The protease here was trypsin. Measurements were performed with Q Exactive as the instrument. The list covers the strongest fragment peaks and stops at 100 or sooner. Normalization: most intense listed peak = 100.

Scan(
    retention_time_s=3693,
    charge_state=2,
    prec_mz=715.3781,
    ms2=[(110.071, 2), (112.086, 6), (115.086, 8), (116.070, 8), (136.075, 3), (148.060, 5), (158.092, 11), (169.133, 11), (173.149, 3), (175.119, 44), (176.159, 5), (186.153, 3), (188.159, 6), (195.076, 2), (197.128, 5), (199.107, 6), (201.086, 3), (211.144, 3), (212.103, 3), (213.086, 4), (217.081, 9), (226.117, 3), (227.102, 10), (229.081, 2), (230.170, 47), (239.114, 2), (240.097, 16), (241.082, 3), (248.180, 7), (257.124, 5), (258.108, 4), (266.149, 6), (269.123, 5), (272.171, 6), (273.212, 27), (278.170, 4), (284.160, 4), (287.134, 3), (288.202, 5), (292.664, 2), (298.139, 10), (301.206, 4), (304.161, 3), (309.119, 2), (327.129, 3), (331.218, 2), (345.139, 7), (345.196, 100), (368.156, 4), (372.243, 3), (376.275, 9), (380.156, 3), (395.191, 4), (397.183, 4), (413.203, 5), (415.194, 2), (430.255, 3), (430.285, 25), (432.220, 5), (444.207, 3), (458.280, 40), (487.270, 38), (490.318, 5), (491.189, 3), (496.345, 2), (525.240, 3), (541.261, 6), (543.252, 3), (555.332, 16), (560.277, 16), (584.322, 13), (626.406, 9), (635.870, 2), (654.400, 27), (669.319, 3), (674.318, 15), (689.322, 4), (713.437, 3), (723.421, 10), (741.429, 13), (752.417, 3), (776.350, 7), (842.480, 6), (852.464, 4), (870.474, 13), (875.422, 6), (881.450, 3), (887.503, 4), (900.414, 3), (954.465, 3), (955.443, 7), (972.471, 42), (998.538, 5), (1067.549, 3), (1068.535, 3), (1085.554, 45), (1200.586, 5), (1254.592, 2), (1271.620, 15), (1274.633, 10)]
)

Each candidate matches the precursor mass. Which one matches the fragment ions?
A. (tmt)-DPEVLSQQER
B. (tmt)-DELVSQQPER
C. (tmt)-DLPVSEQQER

The answer is (tmt)-DLPVSEQQER, option C. Matched ions (b and y): 8 for A, 4 for B and 16 for C.

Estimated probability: 0.99
Peaks accounted for:
  112.086 Imm-R-NH3
  158.092 y1-NH3
  169.133 int. PV-CO
  175.119 y1
  197.128 int. PV
  211.144 int. LP
  217.081 int. SE
  230.170 whole tag
  240.097 int. EQ-H2O
  257.124 int. QQ
  258.108 int. EQ
  266.149 int. PVS-H2O
  284.160 int. PVS
  287.134 y2-NH3
  304.161 y2
  327.129 int. SEQ-H2O
  345.139 int. SEQ
  345.196 b1
  413.203 int. PVSE
  415.194 y3-NH3
  430.285 a2
  432.220 y3
  444.207 int. VSEQ
  458.280 b2
  541.261 int. PVSEQ
  543.252 y4-NH3
  555.332 b3
  560.277 y4
  626.406 a4
  654.400 b4
  669.319 int. PVSEQQ
  689.322 y5
  713.437 a5
  723.421 b5-H2O
  741.429 b5
  776.350 y6
  842.480 a6
  852.464 b6-H2O
  870.474 b6
  875.422 y7
  954.465 y8-H2O
  955.443 y8-NH3
  972.471 y8
  998.538 b7
  1067.549 y9-H2O
  1068.535 y9-NH3
  1085.554 y9